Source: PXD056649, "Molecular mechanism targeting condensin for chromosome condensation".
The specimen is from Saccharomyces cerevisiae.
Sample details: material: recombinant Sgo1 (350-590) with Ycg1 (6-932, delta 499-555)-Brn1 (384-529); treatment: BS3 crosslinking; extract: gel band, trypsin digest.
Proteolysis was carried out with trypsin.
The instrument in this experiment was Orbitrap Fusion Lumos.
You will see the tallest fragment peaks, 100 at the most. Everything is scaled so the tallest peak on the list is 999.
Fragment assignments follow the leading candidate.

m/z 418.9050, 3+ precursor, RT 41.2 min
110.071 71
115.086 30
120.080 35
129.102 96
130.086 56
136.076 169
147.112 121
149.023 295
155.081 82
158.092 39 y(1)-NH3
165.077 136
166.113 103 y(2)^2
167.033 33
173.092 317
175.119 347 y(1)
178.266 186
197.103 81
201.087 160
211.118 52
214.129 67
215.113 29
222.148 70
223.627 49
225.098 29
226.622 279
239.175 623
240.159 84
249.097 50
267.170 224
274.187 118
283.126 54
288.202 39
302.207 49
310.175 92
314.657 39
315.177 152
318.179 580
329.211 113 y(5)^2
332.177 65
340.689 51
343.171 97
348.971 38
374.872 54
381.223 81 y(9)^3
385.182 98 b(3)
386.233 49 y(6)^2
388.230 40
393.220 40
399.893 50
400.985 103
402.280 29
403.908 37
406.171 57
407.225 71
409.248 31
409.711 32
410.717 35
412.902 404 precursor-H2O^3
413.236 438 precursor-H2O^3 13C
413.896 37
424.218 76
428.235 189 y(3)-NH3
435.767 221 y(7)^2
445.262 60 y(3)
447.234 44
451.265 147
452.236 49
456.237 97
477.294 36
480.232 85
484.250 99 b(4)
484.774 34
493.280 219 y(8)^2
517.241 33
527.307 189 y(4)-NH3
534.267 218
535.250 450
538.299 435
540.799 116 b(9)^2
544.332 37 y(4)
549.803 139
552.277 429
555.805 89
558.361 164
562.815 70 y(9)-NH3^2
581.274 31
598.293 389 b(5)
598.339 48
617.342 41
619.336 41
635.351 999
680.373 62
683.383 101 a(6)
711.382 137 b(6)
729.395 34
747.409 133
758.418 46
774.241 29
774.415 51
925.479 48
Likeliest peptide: [+42.0106]-ARDVNIVNRR
Certainty: 0.30
Competing matches: something unlisted (prob. 0.70)
Neutral mass: 1253.693 Da